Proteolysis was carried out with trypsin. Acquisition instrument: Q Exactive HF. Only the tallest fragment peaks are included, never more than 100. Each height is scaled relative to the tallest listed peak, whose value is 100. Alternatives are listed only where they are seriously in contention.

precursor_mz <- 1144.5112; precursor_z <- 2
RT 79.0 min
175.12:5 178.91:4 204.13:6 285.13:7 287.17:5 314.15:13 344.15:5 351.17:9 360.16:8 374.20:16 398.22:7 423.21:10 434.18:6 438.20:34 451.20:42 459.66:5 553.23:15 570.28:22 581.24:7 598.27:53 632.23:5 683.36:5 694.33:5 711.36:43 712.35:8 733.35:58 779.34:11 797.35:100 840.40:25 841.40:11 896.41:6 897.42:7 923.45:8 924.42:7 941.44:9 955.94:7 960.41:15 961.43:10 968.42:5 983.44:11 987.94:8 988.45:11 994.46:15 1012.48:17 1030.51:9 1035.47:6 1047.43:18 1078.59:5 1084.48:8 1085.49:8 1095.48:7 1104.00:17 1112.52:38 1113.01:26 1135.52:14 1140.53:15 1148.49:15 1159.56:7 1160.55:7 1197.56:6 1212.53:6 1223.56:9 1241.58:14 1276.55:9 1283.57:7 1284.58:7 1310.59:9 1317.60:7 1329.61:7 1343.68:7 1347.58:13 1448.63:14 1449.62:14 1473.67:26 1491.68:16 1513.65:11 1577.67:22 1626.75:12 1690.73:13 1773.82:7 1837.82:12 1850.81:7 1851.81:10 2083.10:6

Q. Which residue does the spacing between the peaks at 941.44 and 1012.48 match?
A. The peaks are 71.04 apart, matching alanine (A) with residue mass 71.04.

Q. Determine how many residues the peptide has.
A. 20 residues in total.

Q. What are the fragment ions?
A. [(204.13, "y2 +GK"), (351.17, "y3 +M[+15.9949]"), (438.20, "y4 +S"), (553.23, "y5 +D"), (797.35, "y7 +PF"), (960.41, "y8 +Y"), (1047.43, "y9 +S"), (1148.49, "y10 +T"), (1276.55, "y11 +Q"), (1347.58, "y12 +A"), (1448.63, "y13 +T"), (1577.67, "y14 +E"), (1837.82, "y16 +FI"), (987.94, "y17 2+ +H"), (314.15, "b3 +NAQ"), (451.20, "b4 +H"), (598.27, "b5 +F"), (711.36, "b6 +I"), (840.40, "b7 +E"), (941.44, "b8 +T"), (1012.48, "b9 +A"), (1140.53, "b10 +Q"), (1241.58, "b11 +T"), (1491.68, "b13 +SY"), (1850.81, "b16 +PFD"), (374.20, "y4-CH4SO"), (733.35, "y7-CH4SO"), (779.34, "y7-H2O"), (896.41, "y8-CH4SO"), (983.44, "y9-CH4SO"), (1773.82, "y16-CH4SO"), (434.18, "b4-NH3"), (581.24, "b5-NH3"), (694.33, "b6-NH3"), (924.42, "b8-NH3"), (994.46, "b9-H2O"), (1223.56, "b11-H2O"), (1473.67, "b13-H2O"), (423.21, "a4"), (570.28, "a5"), (683.36, "a6"), (1112.52, "parent-CH4SO 2+"), (1135.52, "parent-H2O 2+"), (285.13, "int(HF)"), (360.16, "int(PFD)"), (398.22, "int(HFI)"), (988.45, "y17 2+ isotope"), (1851.81, "b16 isotope")]

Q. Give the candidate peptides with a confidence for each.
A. NAQHFIETAQTSYPFDSM[+15.9949]GK
Confidence: highly likely

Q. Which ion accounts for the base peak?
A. Ion: y7. m/z: 797.35. Corresponds to the last 7 residues (PFDSMGK), charge 1+.

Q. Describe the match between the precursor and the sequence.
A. Error -6.0 ppm vs. calculated m/z 1144.5181.